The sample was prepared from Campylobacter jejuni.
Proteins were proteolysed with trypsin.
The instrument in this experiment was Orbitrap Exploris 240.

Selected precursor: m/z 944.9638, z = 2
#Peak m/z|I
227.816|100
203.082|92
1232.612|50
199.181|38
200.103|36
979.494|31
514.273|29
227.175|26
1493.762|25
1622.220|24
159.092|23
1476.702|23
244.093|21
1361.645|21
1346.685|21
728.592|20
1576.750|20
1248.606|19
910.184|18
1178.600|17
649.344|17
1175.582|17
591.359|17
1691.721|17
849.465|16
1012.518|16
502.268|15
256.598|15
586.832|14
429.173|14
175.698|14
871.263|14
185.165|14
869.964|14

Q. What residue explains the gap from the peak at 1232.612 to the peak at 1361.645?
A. The observed gap, 129.033, agrees with the residue mass of glutamate (E), 129.043.

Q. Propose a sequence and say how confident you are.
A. AQLTNEGYYSIFGAAGAR
P(correct): 99%

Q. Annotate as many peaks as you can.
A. 200.103 (b2), 502.268 (y6), 649.344 (y7), 849.465 (y9), 1012.518 (y10), 1175.582 (y11), 1232.612 (y12), 1361.645 (y13), 1576.750 (y15)